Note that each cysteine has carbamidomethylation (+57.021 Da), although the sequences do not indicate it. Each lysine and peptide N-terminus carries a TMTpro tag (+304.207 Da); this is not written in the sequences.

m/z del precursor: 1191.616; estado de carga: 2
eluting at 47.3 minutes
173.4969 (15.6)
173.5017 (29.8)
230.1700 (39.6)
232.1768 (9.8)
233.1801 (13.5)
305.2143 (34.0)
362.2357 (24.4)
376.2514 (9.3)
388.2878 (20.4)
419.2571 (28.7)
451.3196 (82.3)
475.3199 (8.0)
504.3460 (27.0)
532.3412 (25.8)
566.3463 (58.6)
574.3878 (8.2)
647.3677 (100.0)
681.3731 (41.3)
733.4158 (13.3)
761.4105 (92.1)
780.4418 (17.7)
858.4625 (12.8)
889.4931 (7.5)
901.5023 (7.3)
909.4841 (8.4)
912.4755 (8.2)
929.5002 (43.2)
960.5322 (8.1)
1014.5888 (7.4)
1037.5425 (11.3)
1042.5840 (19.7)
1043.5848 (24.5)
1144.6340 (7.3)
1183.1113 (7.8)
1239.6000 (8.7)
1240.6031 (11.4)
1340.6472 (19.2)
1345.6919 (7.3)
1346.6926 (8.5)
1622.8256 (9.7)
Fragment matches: 451.3196 [y1 +K], 566.3463 [y2 +D], 681.3731 [y3 +D], 780.4418 [y4 +V], 909.4841 [y5 +E], 1037.5425 [y6 +Q], 1239.6000 [y8 +SD], 1340.6472 [y9 +T], 362.2357 [b1 +G], 419.2571 [b2 +G], 532.3412 [b3 +I], 647.3677 [b4 +D], 761.4105 [b5 +N], 858.4625 [b6 +P], 929.5002 [b7 +A], 1042.5840 [b8 +I], 1345.6919 [b11 +TSD], 912.4755 [b7-NH3], 504.3460 [a3], 733.4158 [a5], 901.5023 [a7], 1014.5888 [a8], 1183.1113 [parent-NH3++], 305.2143 [cleaved tag], 1043.5848 [b8 iso1], 1240.6031 [y8 iso1], 1346.6926 [b11 iso1]
Likeliest peptide: GGIDNPAITSDQEVDDK 99%
PTMs: only the fixed ones
Elemental formula: C88[13C]14H166N22[15N]4O38
Intensity explained: 80%
Cleavages seen: 15 of 16
Protein match: Rho GTPase-activating protein 5 (Arhgap5, A6HBI5)
Species: Rattus norvegicus
Observed mass: 2381.217 Da

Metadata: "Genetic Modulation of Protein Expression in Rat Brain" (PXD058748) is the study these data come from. The sample was taken from Rattus norvegicus. Sample details: material: whole brain. The sample was digested using trypsin. MS/MS on Orbitrap Fusion, fragmentation by HCD.